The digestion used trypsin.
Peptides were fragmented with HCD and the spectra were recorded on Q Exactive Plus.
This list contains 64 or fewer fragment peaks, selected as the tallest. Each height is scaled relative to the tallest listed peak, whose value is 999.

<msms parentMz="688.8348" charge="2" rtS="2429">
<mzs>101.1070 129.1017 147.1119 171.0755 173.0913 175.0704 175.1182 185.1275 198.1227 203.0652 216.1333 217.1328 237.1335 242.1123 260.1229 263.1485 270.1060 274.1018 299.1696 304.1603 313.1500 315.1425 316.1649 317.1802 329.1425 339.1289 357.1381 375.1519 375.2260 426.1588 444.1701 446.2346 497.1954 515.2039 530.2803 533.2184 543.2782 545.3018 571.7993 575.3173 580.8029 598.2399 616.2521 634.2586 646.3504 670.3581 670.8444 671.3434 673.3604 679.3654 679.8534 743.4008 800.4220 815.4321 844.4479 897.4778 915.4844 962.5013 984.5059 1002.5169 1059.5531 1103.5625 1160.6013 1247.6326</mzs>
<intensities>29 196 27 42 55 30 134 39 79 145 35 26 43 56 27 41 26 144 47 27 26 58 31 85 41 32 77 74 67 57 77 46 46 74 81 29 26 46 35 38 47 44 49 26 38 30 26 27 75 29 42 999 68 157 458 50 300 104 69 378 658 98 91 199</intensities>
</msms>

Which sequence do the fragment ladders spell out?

Precursor record: m/z 688.8348 | charge 2+ | neutral mass 1375.655 Da.

y ions: C-terminus first, starting mass water plus a proton (19.018):
y1 175.1182: +156.1004 = R
y2 304.1603: +129.0421 = E
y? 575.3173: +271.1570 = a stretch of undetermined residues
y? 646.3504: +71.0331 = A
y? 743.4008: +97.0504 = P
y? 844.4479: +101.0471 = T
y? 915.4844: +71.0365 = A
y? 1002.5169: +87.0325 = S
y? 1103.5625: +101.0456 = T
Remainder from the last y ion to MH+: 273.10 = a gap that fits S + W (order open)

Starting from a proton (1.007), the b series reads from the N-terminus:
b2 203.0652: +202.0579 = a gap that fits A + M, or C + V, or D + S (order open)
b3 274.1018: +71.0366 = A
b4 375.1519: +101.0501 = T
b6 533.2184: +158.0665 = a gap that fits A + S, or G + T (order open)
b7 634.2586: +101.0402 = T

Sequence with mass gaps: [gap 202.0579]ATSATPA[gap 271.1570]ER.

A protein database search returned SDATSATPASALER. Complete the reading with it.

202.0579 Da is SD, whose residues add up to 202.059.
271.1570 Da is SAL, whose residues add up to 271.153.
The peptide's calculated mass is 1375.658 Da.

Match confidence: high
Peak labels: internal AT 173.0913 | a2 175.0704 | y1 175.1182 | internal AL 185.1275 | b2 203.0652 | internal ATS-18 242.1123 | internal ATS 260.1229 | b3 274.1018 | y2 304.1603 | b4-18 357.1381 | b4 375.1519 | b5-18 444.1701 | b6-18 515.2039 | b6 533.2184 | y11-18^2 543.2782 | y5 575.3173 | b7-18 616.2521 | b7 634.2586 | y6 646.3504 | y7 743.4008 | y8 844.4479 | y9-18 897.4778 | y9 915.4844 | y10-18 984.5059 | y10 1002.5169 | y11 1103.5625